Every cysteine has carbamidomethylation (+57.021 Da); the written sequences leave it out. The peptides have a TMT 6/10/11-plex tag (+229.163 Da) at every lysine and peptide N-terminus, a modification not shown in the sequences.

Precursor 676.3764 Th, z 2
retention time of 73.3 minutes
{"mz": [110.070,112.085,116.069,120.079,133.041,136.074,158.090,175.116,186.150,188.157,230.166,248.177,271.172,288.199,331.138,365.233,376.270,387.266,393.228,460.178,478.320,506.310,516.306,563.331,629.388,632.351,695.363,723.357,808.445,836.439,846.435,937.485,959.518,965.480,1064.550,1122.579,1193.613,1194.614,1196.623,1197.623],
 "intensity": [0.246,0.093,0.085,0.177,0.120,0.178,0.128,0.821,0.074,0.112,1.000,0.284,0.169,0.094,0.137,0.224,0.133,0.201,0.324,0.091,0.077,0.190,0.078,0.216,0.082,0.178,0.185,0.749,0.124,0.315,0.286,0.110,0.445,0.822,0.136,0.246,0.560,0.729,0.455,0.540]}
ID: YLGCIEVLR
Reliability: very strong
PTMs: only the fixed ones
Molecular formula: C58[13C]4H103N14[15N]O16S
Precursor mass error: -11.1 ppm
Matched intensity: 66%
Bonds covered: 8 of 8
Species: Mus musculus
Order taken from the database: none
Peak labels: {"imm(R-NH3)": 112.085, "imm(C(cam))": 133.041, "imm(Y)": 136.074, "y_1-NH3+": 158.090, "y_1+": 175.116, "tag ion": 230.166, "y_2-NH3+": 271.172, "y_2+": 288.199, "internal LGC": 331.138, "a_1+": 365.233, "y_3+": 387.266, "b_1+": 393.228, "internal GCIE": 460.178, "a_2+": 478.320, "b_2+": 506.310, "y_4+": 516.306, "b_3+": 563.331, "y_5+": 629.388, "a_4+": 695.363, "b_4+": 723.357, "a_5+": 808.445, "b_5+": 836.439, "y_7+": 846.435, "a_6+": 937.485, "y_8+": 959.518, "b_6+": 965.480, "b_7+": 1064.550}

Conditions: The sample originates from Mus musculus. Sample details: run type: fraction series; material: striatum; mixed conditions: vehicle + L-dopa and sitagliptin + L-dopa; fraction: fraction 09. The digestion used trypsin. The measurements used Orbitrap Exploris 240 as the mass spectrometer and HCD for fragmentation.